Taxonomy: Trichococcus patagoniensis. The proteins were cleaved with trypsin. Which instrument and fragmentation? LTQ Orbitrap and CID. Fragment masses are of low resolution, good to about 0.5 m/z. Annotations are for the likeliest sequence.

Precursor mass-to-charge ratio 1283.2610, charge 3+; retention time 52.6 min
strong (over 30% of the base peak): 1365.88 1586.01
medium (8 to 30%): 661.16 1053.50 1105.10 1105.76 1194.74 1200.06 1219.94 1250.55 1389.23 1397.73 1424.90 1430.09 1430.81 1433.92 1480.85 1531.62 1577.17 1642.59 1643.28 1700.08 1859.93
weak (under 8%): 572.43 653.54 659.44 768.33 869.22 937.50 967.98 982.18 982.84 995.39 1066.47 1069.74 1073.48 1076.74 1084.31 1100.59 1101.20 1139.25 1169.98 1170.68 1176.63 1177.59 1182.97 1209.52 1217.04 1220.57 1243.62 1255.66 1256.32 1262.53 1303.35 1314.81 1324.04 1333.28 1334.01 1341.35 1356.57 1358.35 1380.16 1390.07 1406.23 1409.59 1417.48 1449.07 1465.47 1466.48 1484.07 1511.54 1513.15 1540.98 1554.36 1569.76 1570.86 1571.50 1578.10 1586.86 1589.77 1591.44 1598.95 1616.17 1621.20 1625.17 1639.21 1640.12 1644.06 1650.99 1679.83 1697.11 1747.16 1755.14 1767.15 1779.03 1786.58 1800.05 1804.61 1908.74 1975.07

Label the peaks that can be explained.
| m/z | ion |
|---|---|
| 661.16 | b6-NH3 |
| 768.33 | y6 |
| 1053.50 | y9 |
| 1076.74 | y17²⁺ |
| 1100.59 | b10-H2O |
| 1105.10 | y18²⁺ |
| 1194.74 | b20-H2O²⁺ |
| 1200.06 | y30³⁺ |
| 1219.94 | y20²⁺ |
| 1365.88 | y22²⁺ |
| 1389.23 | b23-H2O²⁺ |
| 1409.59 | b12 |
| 1430.09 | y23²⁺ |
| 1433.92 | b24²⁺ |
| 1480.85 | y24²⁺ |
| 1531.62 | b26-H2O²⁺ |
| 1570.86 | y13 |
| 1577.17 | y26-NH3²⁺ or y26-H2O²⁺ |
| 1586.01 | y26²⁺ |
| 1642.59 | y27²⁺ |
| 1700.08 | y28²⁺ |
| 1859.93 | b16 |

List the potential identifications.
{"SYAQNNPLTEYQTEGYDRFQEM(ox)IATIDYDVTR": "very strong, 99%"}

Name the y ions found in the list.
y6, y9, y13, y17, y18, y20, y22, y23, y24, y26, y27, y28 and y30.

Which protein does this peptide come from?
Protein translocase subunit SecA (secA, A0A2T5IMH3), residues 744 to 775.

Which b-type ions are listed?
b12, b16 and b24.